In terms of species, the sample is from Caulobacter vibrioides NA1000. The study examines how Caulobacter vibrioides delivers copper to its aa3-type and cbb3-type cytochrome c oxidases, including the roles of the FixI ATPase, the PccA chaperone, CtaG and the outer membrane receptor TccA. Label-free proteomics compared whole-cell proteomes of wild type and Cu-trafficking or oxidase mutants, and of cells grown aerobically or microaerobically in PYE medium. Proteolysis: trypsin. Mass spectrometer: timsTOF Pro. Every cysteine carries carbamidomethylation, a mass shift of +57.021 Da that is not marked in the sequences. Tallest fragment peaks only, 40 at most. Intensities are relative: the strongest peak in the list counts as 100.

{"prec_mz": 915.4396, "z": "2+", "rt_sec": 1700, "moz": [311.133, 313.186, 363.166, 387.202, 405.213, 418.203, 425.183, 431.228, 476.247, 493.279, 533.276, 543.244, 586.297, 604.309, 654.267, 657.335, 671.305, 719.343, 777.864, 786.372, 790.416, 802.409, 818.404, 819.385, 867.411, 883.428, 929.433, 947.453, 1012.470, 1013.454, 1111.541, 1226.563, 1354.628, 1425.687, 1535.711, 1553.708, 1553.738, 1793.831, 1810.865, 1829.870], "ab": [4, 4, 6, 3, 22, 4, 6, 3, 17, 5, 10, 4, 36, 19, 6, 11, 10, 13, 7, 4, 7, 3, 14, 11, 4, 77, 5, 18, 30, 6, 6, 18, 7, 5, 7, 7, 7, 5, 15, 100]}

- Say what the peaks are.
  313.186 -> LQA internal | 387.202 -> b3-H2O | 405.213 -> b3 | 418.203 -> y4 | 476.247 -> b4 | 533.276 -> b5 | 586.297 -> y6 | 604.309 -> b6 | 657.335 -> y7 | 719.343 -> b7 | 786.372 -> y8 | 790.416 -> a8 | 818.404 -> b8 | 883.428 -> y9 | 929.433 -> b9-H2O | 947.453 -> b9 | 1012.470 -> y10 | 1111.541 -> y11 | 1226.563 -> y12 | 1354.628 -> y14 | 1425.687 -> y15 | 1535.711 -> y16-H2O | 1553.708 -> y16 | 1829.870 -> parent

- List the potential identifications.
  1. YLQAGADVEPEAPAADGR, probability 99%

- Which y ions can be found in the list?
  y4, y6, y7, y8, y9, y10, y11, y12, y14, y15 and y16.

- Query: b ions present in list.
  b3, b4, b5, b6, b7, b8 and b9.

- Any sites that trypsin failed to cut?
  The peptide contains none.

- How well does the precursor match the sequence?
  Taking 915.4369 as the calculated m/z, the error equals +3.0 ppm.